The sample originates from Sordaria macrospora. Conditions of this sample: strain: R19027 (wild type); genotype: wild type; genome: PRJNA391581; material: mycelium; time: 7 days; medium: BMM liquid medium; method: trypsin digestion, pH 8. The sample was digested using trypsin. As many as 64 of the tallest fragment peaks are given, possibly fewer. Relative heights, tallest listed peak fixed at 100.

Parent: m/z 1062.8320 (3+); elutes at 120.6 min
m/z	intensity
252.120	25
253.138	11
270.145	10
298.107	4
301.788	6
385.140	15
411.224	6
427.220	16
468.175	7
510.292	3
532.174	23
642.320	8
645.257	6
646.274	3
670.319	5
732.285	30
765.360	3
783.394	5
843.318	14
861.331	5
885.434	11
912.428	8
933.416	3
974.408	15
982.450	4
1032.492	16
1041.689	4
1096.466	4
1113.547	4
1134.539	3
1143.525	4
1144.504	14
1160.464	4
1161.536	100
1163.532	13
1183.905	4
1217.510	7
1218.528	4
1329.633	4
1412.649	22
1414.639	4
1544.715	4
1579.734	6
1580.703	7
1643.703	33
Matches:
- VPAELSSSNFEPATIPTLDGWIESLM(ox)SC(triox)K | good
Modified residues: oxidation on M26 and trioxidation on C28; Chemical formula: C138H216N32O50S2; Mass error: -1.3 ppm; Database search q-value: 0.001; Order not fixed by the main ion series: V1-L5, S6-N9, P12-A13, T14-I15, P16-D19, G20-W21, C28-K29
Peak labels: {"int PAT": 270.15, "y2": 298.11, "y3": 385.14, "int PAEL": 411.22, "int PTLD": 427.22, "y4-CH4SO": 468.18, "b5": 510.29, "y4": 532.17, "y5": 645.26, "int PTLDGW": 670.32, "y6": 732.29, "y7-H2O": 843.32, "y7": 861.33, "b9": 885.43, "y8": 974.41, "b10": 1032.49, "b11-H2O": 1143.53, "b11-NH3": 1144.50, "b11": 1161.54, "y10": 1217.51, "b13": 1329.63, "b14-H2O": 1412.65, "y14-CH4SO": 1579.73, "y14": 1643.70}